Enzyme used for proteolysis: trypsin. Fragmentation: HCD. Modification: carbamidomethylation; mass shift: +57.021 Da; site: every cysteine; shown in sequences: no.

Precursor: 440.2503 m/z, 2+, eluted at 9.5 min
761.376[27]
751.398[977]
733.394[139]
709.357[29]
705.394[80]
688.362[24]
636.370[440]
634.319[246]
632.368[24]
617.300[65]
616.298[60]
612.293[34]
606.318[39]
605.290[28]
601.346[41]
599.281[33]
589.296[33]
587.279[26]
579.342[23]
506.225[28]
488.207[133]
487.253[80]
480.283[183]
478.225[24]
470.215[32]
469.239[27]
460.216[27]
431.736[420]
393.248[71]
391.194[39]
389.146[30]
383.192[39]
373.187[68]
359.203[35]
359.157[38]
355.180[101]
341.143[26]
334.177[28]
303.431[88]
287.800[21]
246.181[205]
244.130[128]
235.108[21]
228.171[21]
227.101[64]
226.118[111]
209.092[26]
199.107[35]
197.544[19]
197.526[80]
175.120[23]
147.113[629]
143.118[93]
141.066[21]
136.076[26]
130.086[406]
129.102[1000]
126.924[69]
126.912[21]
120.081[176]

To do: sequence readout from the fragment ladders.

A precursor at m/z 440.2503 with charge 2+ means a neutral mass of 878.486 Da.

y series, C-terminal end first, starting from the mass of water plus a proton (19.018):
y1 147.113: +128.095 = K
y2 246.181: +99.068 = V
y3 393.248: +147.067 = F
y4 480.283: +87.035 = S
y5 579.342: +99.059 = V
y6 636.370: +57.028 = G
y7 751.398: +115.028 = D
Whole peptide (MH+) minus the last y ion: 128.10 = K

b-ion series, N-terminus onward, starting at 1.007 (a proton):
b2 244.130: +243.123 = perhaps D + K, or R + S (order unknown)
b? 487.253: +243.123 = perhaps D + K, or R + S (order unknown)
b? 634.319: +147.066 = F
b? 733.394: +99.075 = V
Mass difference, last b ion to MH+ minus H2O: 128.09 = K

The match is the peptide KDGVSFVK. Its calculated mass is 878.486 Da.

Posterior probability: 0.99
Ion assignments: imm F 120.081 | y1-H2O 129.102 | y1-NH3 130.086 | y1 147.113 | b2-H2O 226.118 | b2-NH3 227.101 | y2-H2O 228.171 | int(SF) 235.108 | b2 244.130 | y2 246.181 | int(VSF) 334.177 | int(DGVS) 359.157 | b4-NH3 383.192 | y3 393.248 | precursor-NH3++ 431.736 | b5-H2O 469.239 | b5-NH3 470.215 | y4 480.283 | b5 487.253 | y5 579.342 | b6-H2O 616.298 | b6-NH3 617.300 | b6 634.319 | y6 636.370 | a7 705.394 | b7 733.394 | y7 751.398